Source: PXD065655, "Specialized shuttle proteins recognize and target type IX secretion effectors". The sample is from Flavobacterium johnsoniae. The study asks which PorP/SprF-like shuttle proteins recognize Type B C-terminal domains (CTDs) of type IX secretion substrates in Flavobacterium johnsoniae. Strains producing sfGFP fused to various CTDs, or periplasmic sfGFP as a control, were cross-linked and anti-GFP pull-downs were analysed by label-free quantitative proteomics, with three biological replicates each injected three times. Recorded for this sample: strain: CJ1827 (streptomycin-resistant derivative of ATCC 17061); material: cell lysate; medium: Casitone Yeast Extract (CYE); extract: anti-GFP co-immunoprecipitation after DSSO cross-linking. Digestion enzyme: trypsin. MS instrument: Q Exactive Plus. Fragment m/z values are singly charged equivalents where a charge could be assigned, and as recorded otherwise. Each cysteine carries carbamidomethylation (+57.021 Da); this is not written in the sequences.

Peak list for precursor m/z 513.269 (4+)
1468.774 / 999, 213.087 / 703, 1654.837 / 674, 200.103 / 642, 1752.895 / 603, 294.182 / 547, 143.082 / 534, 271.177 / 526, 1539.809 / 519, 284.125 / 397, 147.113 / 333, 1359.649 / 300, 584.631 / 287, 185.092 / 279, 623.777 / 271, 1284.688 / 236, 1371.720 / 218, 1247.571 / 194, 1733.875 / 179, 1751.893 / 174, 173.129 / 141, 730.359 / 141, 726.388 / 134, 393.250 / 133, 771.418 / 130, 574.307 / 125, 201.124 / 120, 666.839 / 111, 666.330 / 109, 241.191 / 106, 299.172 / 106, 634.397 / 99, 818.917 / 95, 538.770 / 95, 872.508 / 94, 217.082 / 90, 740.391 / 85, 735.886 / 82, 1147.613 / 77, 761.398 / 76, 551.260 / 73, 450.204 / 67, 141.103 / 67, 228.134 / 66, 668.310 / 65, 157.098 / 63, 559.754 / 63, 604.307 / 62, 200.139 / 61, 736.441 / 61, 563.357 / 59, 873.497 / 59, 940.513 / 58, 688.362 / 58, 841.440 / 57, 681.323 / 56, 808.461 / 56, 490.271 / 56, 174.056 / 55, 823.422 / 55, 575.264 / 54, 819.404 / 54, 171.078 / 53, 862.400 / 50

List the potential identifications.
AAGVPDAPSHFQHTAGLVFK
Certainty: 99%

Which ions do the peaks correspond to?
143.082 → b2
147.113 → y1
157.098 → int. GV
185.092 → int. PS
200.103 → b3
213.087 → int. PD
228.134 → int. AGV
271.177 → a4
284.125 → int. PDA
294.182 → y2
299.172 → b4
393.250 → y3
563.357 → y5
584.631 → y16^3
634.397 → y6
761.398 → y14-H2O^2
818.917 → y15-H2O^2
819.404 → y15-NH3^2
872.508 → y8
1284.688 → y11
1371.720 → y12
1468.774 → y13
1539.809 → y14
1654.837 → y15
1733.875 → y16-H2O
1751.893 → y16

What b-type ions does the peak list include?
b2, b3 and b4.

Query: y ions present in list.
y1, y2, y3, y5, y6, y8, y11, y12, y13, y14, y15 and y16.